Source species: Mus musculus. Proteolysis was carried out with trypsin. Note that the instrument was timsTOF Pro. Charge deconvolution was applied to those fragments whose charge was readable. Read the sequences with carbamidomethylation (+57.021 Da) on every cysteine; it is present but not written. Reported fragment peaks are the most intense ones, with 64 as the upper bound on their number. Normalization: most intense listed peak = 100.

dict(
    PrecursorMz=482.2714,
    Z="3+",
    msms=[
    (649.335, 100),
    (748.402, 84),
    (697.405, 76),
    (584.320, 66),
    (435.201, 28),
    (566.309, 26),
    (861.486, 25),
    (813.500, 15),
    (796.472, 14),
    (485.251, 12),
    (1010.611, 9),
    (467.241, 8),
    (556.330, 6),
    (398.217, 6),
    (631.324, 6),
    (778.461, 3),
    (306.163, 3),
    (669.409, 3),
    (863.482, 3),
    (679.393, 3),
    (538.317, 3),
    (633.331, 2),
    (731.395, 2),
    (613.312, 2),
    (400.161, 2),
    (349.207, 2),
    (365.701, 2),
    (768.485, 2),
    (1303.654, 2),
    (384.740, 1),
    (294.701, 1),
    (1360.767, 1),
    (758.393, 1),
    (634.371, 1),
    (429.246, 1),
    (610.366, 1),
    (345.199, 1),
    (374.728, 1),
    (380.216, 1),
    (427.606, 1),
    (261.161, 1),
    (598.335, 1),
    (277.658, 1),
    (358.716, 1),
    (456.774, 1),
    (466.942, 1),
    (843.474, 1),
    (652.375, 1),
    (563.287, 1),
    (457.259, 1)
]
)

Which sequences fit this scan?
HLFSVLVK[hydroxyisobutyryl]EMR (0.90)

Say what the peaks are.
internal LF (261.16); y2 (306.16); b6 2+ (349.21); y5-H2O 2+ (365.70); b3 (398.22); y3 (435.20); a4 (457.26); b4-H2O (467.24); b4 (485.25); b5-H2O (566.31); b5 (584.32); y4-H2O (631.32); y4 (649.34); a6 (669.41); b6-H2O (679.39); b6 (697.41); y5 (748.40); b7-H2O (778.46); b7 (796.47); y6-H2O (843.47); y6 (861.49); b8 (1010.61)

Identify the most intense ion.
Ion: y4. m/z: 649.335. Corresponds to the last 4 residues (KEMR), charge 1+.

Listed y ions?
y2, y3, y4, y5 and y6.

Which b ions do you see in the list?
b3, b4, b5, b6, b7 and b8.

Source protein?
Chitinase-like protein 3 (Chil3, O35744), residues 153 to 163.